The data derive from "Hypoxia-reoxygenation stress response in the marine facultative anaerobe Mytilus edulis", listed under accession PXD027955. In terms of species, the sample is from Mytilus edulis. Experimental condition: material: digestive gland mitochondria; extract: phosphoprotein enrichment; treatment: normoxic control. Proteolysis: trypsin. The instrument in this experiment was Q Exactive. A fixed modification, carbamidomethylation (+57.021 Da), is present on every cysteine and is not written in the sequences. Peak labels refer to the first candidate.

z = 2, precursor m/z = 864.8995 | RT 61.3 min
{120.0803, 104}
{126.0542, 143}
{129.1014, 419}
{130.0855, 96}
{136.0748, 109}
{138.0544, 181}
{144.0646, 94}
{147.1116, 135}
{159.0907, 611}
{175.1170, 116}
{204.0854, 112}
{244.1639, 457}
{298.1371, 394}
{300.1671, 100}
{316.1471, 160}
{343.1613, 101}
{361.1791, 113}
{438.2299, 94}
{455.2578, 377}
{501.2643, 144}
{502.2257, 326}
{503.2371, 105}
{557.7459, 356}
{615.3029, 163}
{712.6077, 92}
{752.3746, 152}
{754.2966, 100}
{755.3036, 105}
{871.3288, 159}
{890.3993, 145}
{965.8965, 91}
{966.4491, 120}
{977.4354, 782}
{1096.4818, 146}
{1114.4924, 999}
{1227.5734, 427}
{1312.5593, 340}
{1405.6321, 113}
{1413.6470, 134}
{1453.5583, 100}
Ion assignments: [(147.11, "y1 +K"), (244.16, "y2 +P"), (455.26, "y4 +PN"), (890.40, "y8"), (977.44, "y9 +S"), (1114.49, "y10 +H"), (557.75, "y10++"), (1227.57, "y11 +L"), (1413.65, "y12 +W"), (316.15, "b3 +DSI"), (502.23, "b4 +W"), (615.30, "b5 +L"), (752.37, "b6 +H"), (129.10, "y1-H2O"), (130.09, "y1-NH3"), (438.23, "y4-NH3"), (1096.48, "y10-H2O"), (298.14, "b3-H2O"), (300.17, "internal-IW"), (159.09, "imm(W)")]
Proposed sequence: DSIWLHSSSTCPNPK (99%)
Modified residues: only the fixed ones; Molecular formula: C74H113N21O25S; Calculated mass: 1727.7937 Da; Bond coverage: 8 of 14; Protein's organism: Mytilus edulis; Neutral mass: 1727.784 Da; Order not fixed by the main ion series: D1-I3, S8-C11, P12-N13